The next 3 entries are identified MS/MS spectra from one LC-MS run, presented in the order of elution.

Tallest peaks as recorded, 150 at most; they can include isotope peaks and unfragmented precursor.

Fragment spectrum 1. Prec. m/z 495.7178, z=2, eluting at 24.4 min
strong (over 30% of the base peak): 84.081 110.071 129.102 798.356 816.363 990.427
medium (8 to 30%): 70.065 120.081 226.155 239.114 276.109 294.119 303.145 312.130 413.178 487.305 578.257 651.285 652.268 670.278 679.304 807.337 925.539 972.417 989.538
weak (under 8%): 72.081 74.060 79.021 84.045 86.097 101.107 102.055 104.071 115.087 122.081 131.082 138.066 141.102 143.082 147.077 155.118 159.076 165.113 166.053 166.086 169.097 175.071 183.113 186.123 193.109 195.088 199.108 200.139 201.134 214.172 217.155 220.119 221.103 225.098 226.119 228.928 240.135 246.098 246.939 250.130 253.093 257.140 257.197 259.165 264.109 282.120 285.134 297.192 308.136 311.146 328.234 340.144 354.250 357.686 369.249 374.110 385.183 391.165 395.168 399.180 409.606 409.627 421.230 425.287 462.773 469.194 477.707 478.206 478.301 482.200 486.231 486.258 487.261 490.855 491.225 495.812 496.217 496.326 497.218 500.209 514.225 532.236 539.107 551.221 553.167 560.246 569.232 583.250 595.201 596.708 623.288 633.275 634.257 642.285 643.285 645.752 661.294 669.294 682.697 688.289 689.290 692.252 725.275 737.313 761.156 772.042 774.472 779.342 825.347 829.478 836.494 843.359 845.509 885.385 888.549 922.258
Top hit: SSHTSSTHF
Conf.: 99%
Calculated monoisotopic mass: 989.4203 Da | Protein match: DNA-binding protein RFX7 (RFX7, Q2KHR2) | Residues: 926-934 | Neutral mass: 989.421 Da | Order not fixed by the main ion series: S6-T7
Assigned peaks: 110.07 = Imm-H | 990.43 = p | 816.36 = y7 | 798.36 = y7-H2O | 679.30 = y6 | 303.15 = y2 | 413.18 = b4 | 578.26 = y5 | 120.08 = Imm-F | 312.13 = b3 | 670.28 = b7-H2O | 807.34 = b8-H2O | 239.11 = int HT | 885.39 = y8-H2O | 166.09 = y1 | 147.08 = a2 | 688.29 = b7 | 395.17 = b4-H2O | 225.10 = int SH | 175.07 = b2 | 661.29 = y6-H2O | 74.06 = Imm-T | 482.20 = b5-H2O | 491.23 = y4 | 285.13 = y2-H2O | 500.21 = b5 | 385.18 = a4 | 569.23 = b6-H2O | 560.25 = y5-H2O | 221.10 = int HT-H2O | 825.35 = b8 | 689.29 = b7 13C

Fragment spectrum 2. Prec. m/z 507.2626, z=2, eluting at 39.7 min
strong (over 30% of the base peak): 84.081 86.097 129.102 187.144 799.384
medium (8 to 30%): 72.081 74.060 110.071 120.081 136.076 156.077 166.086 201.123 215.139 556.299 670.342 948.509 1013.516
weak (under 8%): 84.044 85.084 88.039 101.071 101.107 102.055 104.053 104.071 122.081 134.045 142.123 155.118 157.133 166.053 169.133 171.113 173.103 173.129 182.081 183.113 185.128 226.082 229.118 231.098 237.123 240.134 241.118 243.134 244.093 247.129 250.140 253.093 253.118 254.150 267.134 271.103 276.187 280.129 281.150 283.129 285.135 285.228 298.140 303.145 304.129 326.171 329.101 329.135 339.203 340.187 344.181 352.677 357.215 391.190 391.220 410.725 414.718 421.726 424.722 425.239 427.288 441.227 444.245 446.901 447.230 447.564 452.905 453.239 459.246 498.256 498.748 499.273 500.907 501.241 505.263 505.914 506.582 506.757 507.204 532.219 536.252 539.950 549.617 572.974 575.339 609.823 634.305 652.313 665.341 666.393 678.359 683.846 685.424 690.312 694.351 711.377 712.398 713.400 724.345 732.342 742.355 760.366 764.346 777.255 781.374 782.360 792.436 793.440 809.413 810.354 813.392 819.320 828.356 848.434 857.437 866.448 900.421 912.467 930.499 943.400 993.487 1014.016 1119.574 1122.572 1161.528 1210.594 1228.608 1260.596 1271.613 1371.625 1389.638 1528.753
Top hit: TIENPRHF
Conf.: 99%
Calculated monoisotopic mass: 1012.5090 Da | Protein match: Staphylococcal nuclease domain-containing protein 1 (SND1, Q7KZF4) | Residues: 179-186 | Neutral mass: 1012.511 Da | Order not fixed by the main ion series: none
Assigned peaks: 187.14 = a2 | 86.10 = Imm-L/I | 799.38 = y6 | 166.09 = y1 | 120.08 = Imm-F | 215.14 = b2 | 556.30 = y4 | 1013.52 = p | 670.34 = y5 | 110.07 = Imm-H | 74.06 = a1 | 912.47 = y7 | 84.04 = Imm-E-H2O | 391.19 = y6-H2O^2 | 102.06 = Imm-E | 303.15 = y2 | 344.18 = b3 | 226.08 = int EN-H2O | 498.26 = p-H2O^2 | 781.37 = y6-H2O | 243.13 = int IE | 782.36 = y6-NH3 | 711.38 = b6 | 244.09 = int EN | 424.72 = b7^2 | 498.75 = p-NH3^2 | 326.17 = b3-H2O | 459.25 = y3 | 848.43 = b7 | 285.14 = y2-H2O | 505.26 = int NPRH | 391.22 = int PRH | 694.35 = b6-NH3

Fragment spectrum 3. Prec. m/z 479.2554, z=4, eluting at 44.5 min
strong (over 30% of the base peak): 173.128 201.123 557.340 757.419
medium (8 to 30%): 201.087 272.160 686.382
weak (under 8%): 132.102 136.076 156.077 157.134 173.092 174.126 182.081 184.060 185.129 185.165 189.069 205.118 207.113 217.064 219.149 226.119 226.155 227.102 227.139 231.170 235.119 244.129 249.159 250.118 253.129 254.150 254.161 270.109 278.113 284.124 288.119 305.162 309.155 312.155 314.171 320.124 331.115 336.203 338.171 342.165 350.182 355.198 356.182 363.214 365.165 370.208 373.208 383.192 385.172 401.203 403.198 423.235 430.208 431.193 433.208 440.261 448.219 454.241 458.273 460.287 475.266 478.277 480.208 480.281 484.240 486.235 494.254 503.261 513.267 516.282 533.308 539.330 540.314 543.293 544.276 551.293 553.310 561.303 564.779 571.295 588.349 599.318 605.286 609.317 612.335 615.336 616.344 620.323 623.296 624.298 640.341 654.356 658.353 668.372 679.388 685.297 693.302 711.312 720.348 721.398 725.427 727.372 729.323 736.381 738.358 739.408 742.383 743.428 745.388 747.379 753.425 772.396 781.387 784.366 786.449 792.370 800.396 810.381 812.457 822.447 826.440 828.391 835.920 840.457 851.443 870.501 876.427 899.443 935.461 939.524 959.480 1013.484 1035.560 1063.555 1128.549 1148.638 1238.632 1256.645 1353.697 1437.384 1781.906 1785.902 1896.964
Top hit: KDGFIPKNYIEMKPHP
Conf.: 90%
Calculated monoisotopic mass: 1912.9869 Da | Protein match: Growth factor receptor-bound protein 2 (GRB2, P62993) | Residues: 44-59 | Neutral mass: 1912.992 Da | Order not fixed by the main ion series: G3-F4, N8-Y9, M12-K13, H15-P16
Assigned peaks: 235.12 = y2-H2O | 1353.70 = y11 | 561.30 = b5 | 350.18 = y3 | 738.36 = y6 | 136.08 = Imm-Y | 544.28 = b5-NH3 | 431.19 = b4-NH3 | 448.22 = b4 | 1238.63 = y10-H2O | 244.13 = b2 | 640.34 = b6-H2O | 609.32 = y5 | 533.31 = a5 | 658.35 = b6 | 1785.90 = y15 | 1063.56 = b9 | 1256.65 = y10 | 253.13 = y2 | 1035.56 = a9 | 1781.91 = b15-NH3 | 1128.55 = y9 | 430.21 = b4-H2O | 305.16 = y5^2 | 851.44 = y7 | 720.35 = y6-H2O | 226.12 = b2-H2O | 227.10 = b2-NH3 | 284.12 = b3-NH3 | 786.45 = b7 | 543.29 = b5-H2O | 564.78 = y9^2
Probably mixed in: SLAEPRVSV [z=2] - 201.12 = b2 | 205.12 = y2 | 272.16 = b3 | 401.20 = b4 | 460.29 = y4 | 557.34 = y5 | 654.36 = b6 | 686.38 = y6 | 753.43 = b7 | 757.42 = y7 | 840.46 = b8 | 870.50 = y8

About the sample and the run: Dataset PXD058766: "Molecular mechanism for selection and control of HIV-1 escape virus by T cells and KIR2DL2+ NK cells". Species in the dataset: Homo sapiens and Human immunodeficiency virus 1. The study examines how HLA-C*12:02-restricted CD8+ T cells select an HIV-1 Pol escape mutant (PolV472A) and how KIR2DL2+ NK cells recognise cells infected with it. HLA class I immunopeptidomes were profiled from CD4.221-C*12:02 cells infected with wild-type NL4-3 or the PolV472A mutant virus, each sample split into odd and even HPLC fraction pools. Sample conditions: strain: CD4.221-C*12:02; material: B lymphoblastoid cells; treatment: HIV-1 NL4-3 PolV472A infection; genotype: virus Pol V472A mutant; time: 3 days post infection; extract: HLA class I peptides (W6/32 immunoprecipitation); fraction: odd fraction pool. Digestion protocol: none (no protease). The instrument in this experiment was Q Exactive HF.